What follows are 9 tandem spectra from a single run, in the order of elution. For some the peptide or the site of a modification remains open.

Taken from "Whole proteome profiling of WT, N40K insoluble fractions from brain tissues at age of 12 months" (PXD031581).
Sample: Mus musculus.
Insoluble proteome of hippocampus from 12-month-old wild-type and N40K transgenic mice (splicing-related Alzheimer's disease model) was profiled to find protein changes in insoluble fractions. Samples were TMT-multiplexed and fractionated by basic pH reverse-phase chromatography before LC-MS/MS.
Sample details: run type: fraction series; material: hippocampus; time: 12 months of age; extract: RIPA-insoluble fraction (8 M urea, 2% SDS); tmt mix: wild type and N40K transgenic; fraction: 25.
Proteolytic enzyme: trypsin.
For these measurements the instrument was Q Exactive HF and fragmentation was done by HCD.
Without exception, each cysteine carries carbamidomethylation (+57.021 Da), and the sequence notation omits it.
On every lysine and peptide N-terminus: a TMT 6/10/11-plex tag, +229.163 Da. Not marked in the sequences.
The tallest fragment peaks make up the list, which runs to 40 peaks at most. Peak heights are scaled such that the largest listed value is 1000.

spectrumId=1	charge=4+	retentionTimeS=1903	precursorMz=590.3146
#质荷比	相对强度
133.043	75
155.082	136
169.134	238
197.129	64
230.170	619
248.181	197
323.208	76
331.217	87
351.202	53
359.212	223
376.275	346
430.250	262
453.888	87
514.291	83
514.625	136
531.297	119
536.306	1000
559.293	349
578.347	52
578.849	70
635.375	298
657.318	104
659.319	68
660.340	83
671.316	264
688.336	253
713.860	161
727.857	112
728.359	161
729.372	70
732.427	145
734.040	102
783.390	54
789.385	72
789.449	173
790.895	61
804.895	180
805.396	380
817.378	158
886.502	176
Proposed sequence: EAEEENRDRIPGPVCK picked at isotope +1 - 99%
Ion assignments:
133.043 → C(cam) immonium
155.082 → PG internal
169.134 → PV-CO internal
197.129 → PV internal
230.170 → intact tag
331.217 → a1
351.202 → PGPV internal
359.212 → b1
376.275 → y1
430.250 → b2
514.291 → y11 3+
514.625 → y11 3+ isotope
531.297 → a3
536.306 → y2
559.293 → b3
578.347 → y8 2+
578.849 → y8 2+ isotope
635.375 → y3
660.340 → a4
671.316 → b9-NH3 2+
688.336 → b4
727.857 → b10-NH3 2+
728.359 → b10-NH3 2+ isotope
732.427 → y4
789.385 → a5
789.449 → y5
804.895 → b12-NH3 2+
805.396 → b12-NH3 2+ isotope
817.378 → b5
886.502 → y6

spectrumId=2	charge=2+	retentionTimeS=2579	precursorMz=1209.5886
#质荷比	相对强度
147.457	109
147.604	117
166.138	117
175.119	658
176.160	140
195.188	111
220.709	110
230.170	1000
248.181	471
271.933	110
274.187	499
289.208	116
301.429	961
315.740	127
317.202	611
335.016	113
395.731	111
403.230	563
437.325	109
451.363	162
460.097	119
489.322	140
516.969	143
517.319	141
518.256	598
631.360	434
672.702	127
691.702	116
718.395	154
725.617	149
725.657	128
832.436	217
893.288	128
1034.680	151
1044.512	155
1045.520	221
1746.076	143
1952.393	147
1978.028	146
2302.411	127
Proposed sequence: SLSNSNPDISGTPTSPDDEVR picked at isotope +1 - 99%
Ion assignments:
175.119 → y1
230.170 → intact tag
274.187 → y2
289.208 → a1
317.202 → b1
403.230 → y3
489.322 → a3
517.319 → b3
518.256 → y4
631.360 → b4
718.395 → b5
832.436 → b6
1044.512 → b8
1045.520 → b8 isotope

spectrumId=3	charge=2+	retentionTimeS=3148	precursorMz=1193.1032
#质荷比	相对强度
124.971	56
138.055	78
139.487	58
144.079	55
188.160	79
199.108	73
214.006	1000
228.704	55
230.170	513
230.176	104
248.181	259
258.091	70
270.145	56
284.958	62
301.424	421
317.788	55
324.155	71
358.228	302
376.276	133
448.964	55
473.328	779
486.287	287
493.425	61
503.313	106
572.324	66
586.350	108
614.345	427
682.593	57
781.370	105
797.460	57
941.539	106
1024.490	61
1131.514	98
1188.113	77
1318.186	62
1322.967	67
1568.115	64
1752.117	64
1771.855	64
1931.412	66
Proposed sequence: QQQPCMEPPESQLEPK picked at isotope +1 - 70% or QQQPCMEPPESQ(+0.98)LEPK - 10%
Either deamidation, or the instrument picked a heavier isotope.
Ion assignments for the leading candidate:
230.170 → intact tag
324.155 → EPP internal
358.228 → b1
376.276 → y1
473.328 → y2
486.287 → b2
586.350 → a3
614.345 → b3
1131.514 → b7

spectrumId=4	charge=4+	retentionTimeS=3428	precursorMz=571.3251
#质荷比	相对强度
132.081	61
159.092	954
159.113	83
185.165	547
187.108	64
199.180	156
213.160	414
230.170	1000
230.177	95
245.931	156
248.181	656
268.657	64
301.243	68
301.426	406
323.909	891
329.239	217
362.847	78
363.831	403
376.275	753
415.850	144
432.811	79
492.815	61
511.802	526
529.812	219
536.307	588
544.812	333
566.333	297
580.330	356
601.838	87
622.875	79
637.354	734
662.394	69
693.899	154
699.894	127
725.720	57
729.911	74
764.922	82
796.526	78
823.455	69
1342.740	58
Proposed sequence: VHGRPSPQAIWSVTCK picked at isotope +1 - 90%
Ion assignments:
159.092 → W immonium
230.170 → intact tag
268.657 → y2 2+
301.243 → a1
329.239 → b1
376.275 → y1
536.307 → y2
544.812 → b8 2+
580.330 → b9 2+
637.354 → y3
662.394 → b4-NH3
729.911 → b11 2+
764.922 → b12-NH3 2+
823.455 → y5

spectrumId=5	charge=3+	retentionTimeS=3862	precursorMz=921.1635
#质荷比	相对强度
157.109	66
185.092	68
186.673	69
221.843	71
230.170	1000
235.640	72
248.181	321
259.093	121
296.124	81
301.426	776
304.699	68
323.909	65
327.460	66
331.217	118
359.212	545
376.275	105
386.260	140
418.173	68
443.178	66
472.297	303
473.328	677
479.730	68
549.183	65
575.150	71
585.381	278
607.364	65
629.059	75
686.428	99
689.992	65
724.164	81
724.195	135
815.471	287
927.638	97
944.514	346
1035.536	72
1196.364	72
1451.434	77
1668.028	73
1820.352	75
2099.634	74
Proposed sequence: EIITEEPSEEEADMPKPK picked at isotope +2 - 99%
Ion assignments:
185.092 → PS internal
230.170 → intact tag
259.093 → EE internal
331.217 → a1
359.212 → b1
376.275 → y1
443.178 → EEPS internal
472.297 → b2
473.328 → y2
585.381 → b3
686.428 → b4
815.471 → b5
927.638 → y4
944.514 → b6

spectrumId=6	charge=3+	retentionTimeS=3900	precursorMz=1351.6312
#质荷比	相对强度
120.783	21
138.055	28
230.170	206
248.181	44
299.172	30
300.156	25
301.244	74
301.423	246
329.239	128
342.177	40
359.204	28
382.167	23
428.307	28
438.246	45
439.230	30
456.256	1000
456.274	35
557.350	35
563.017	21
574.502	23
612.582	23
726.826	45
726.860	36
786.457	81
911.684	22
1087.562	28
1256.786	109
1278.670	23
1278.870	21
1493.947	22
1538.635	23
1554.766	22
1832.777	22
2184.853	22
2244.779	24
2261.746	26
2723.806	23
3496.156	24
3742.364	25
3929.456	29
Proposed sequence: VVETQWDVSSAASPESPEECARPEEPASPEDPPSR picked at isotope +1 - 60%
Ion assignments:
230.170 → intact tag
301.244 → a1
329.239 → b1
342.177 → y3-NH3
359.204 → y3
428.307 → b2
438.246 → y4-H2O
439.230 → y4-NH3
456.256 → y4
557.350 → b3
786.457 → b5
1087.562 → b7

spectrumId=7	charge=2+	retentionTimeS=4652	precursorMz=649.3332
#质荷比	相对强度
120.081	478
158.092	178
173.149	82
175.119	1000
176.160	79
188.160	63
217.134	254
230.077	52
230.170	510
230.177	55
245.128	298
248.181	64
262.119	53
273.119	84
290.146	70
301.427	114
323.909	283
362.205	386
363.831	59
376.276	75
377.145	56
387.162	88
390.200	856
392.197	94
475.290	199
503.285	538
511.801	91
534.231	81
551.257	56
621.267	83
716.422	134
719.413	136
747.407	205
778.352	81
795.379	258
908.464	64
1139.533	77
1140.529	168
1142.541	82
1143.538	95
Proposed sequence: CLPFFNDR - 99%
Ion assignments:
120.081 → F immonium
158.092 → y1-NH3
175.119 → y1
217.134 → PF-CO internal
230.077 → ND internal
230.170 → intact tag
245.128 → PF internal
262.119 → FN internal
273.119 → y2-NH3
290.146 → y2
362.205 → a1
377.145 → FND internal
387.162 → y3-NH3
390.200 → b1
392.197 → PFF internal
475.290 → a2
503.285 → b2
534.231 → y4-NH3
551.257 → y4
621.267 → PFFND internal
719.413 → a4
747.407 → b4
778.352 → y6-NH3
795.379 → y6
908.464 → y7

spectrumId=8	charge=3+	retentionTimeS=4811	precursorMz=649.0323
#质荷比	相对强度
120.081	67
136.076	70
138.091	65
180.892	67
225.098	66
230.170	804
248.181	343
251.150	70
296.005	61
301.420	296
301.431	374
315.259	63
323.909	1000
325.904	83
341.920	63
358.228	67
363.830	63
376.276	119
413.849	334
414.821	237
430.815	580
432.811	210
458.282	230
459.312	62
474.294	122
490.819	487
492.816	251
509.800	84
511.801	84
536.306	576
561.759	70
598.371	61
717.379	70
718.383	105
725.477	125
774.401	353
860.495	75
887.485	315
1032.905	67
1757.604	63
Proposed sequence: MLQDGILASHLCK picked at isotope +1 - 99%
Ion assignments:
230.170 → intact tag
376.276 → y1
474.294 → b2
536.306 → y2
717.379 → b4
718.383 → b4 isotope
774.401 → b5
887.485 → b6

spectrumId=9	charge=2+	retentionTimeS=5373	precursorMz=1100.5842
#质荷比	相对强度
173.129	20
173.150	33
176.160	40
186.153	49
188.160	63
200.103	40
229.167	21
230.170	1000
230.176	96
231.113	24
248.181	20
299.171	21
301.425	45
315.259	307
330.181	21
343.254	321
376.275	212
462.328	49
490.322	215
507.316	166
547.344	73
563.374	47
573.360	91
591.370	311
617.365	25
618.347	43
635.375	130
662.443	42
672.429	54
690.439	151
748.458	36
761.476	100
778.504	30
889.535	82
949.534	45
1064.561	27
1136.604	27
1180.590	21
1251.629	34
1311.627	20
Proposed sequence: IFTVAQMDDNSIQMK picked at isotope +1 - 99%
Ion assignments:
200.103 → AQ internal
230.170 → intact tag
299.171 → VAQ internal
315.259 → a1
343.254 → b1
376.275 → y1
462.328 → a2
490.322 → b2
507.316 → y2
563.374 → a3
573.360 → b3-H2O
591.370 → b3
617.365 → y3-H2O
618.347 → y3-NH3
635.375 → y3
662.443 → a4
672.429 → b4-H2O
690.439 → b4
748.458 → y4
761.476 → b5
889.535 → b6
949.534 → y6
1064.561 → y7